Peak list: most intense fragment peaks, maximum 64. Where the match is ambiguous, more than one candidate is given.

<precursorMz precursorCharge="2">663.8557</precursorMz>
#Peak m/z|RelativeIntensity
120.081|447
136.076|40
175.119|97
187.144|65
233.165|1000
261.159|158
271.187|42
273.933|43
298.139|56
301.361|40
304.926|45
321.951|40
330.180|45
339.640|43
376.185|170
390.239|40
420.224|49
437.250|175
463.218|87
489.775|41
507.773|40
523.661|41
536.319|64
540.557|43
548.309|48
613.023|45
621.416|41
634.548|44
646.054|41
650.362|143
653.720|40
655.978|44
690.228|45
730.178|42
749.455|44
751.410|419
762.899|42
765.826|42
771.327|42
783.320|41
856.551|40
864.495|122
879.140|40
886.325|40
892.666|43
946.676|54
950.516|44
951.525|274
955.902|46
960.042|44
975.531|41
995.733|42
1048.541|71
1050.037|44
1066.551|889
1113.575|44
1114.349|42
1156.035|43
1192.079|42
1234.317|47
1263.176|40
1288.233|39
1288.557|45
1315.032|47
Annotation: 175.119: y1, 437.250: y3, 536.319: y4, 650.362: y5, 751.410: y6, 864.495: y7, 951.525: y8, 1066.551: y9, 261.159: b2, 376.185: b3, 463.218: b4, 420.224: y3-NH3, 1048.541: y9-H2O, 233.165: a2, 120.081: immonium F, 136.076: immonium Y
Call: FIDSLTNVYVR
Assignment confidence: secure
Modified residues: none
Molecular formula: C61H95N15O18
Calculated monoisotopic mass: 1325.6980 Da
From protein: isoleucine--tRNA ligase (CHLRE_16g651750v5, A8J9F3)
Protein positions: 750-760
Taxon: Chlamydomonas reinhardtii

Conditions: organism=Chlamydomonas reinhardtii. Recorded for this sample: material: soluble secretome of mating gametes; extract: SDS-PAGE gel slice, tryptic digest. The digest was prepared with trypsin. MS/MS acquired on Orbitrap Fusion.